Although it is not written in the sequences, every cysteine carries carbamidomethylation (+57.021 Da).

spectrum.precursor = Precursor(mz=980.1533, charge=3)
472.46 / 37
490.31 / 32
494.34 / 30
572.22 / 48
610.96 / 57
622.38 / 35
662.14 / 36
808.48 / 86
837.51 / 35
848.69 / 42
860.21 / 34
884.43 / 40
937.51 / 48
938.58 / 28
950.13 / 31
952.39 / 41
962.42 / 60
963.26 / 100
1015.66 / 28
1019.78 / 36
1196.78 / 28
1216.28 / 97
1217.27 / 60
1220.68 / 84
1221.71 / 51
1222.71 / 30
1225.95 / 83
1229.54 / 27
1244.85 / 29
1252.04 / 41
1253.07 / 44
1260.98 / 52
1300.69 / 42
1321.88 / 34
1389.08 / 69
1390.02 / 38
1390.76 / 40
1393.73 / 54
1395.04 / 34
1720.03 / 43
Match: SIAFAPEDALGGNFLNTPWESVQTAFR (confidence 90%)
Modified residues: none | Monoisotopic mass: 2937.4297 Da | Explained intensity: 42% | Cleavages seen: 11 of 26 | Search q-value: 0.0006 | Protein's organism: Myxococcus xanthus | Termini: one end was not made by the enzyme
Matched peaks: {"494.34": "y4", "622.38": "y5", "808.48": "y7", "937.51": "y8", "1220.68": "y10", "610.96": "y10²⁺", "1321.88": "y11", "848.69": "y14²⁺", "962.42": "y17²⁺", "1260.98": "y23²⁺", "490.31": "b5", "1015.66": "b10", "1390.76": "b14", "860.21": "b17²⁺", "884.43": "b9-H2O", "938.58": "y8 iso1", "1221.71": "y10 iso1"}

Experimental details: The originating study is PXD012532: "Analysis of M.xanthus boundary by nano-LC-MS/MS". organism=Myxococcus xanthus DK 1622. Sample conditions: strain: DK1622; material: colony cells from interaction zone; medium: CTT agar (1.5%); pairing: wild type with wild type (non-boundary); genotype: wild type. The proteins were cleaved with trypsin. Instrument: LTQ Orbitrap Velos; fragmentation: CID. Fragment m/z values are accurate only to about 0.5.